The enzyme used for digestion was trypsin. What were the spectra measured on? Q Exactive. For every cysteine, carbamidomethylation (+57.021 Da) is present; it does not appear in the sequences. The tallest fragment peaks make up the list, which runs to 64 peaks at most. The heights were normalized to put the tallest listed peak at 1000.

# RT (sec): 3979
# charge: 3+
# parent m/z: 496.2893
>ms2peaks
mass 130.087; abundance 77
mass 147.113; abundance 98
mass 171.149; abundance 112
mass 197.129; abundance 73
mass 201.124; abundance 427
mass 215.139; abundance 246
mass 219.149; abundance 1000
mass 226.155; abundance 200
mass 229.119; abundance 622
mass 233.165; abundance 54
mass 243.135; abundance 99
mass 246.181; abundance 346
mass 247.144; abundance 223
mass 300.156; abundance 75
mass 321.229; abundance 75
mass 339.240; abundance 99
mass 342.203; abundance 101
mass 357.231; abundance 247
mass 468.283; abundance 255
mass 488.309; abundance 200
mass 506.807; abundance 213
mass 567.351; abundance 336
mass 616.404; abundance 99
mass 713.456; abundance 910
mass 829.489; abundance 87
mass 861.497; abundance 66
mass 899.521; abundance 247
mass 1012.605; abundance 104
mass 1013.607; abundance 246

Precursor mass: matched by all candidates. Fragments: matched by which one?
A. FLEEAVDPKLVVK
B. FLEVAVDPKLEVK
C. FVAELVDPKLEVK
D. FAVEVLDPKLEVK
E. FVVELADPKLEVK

(E)

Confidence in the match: very high
Marked peaks: 130.087: y1-NH3, 147.113: y1, 201.124: internal-VE-CO, 215.139: internal-EL-CO, 219.149: a2, 226.155: internal-PK, 229.119: internal-VE, 243.135: internal-EL, 246.181: y2, 247.144: b2, 300.156: internal-LAD, 339.240: internal-PKL, 342.203: internal-VEL, 357.231: y6²⁺, 468.283: internal-PKLE, 488.309: y4, 506.807: y9²⁺, 567.351: internal-PKLEV, 616.404: y5, 713.456: y6, 899.521: y8, 1012.605: y9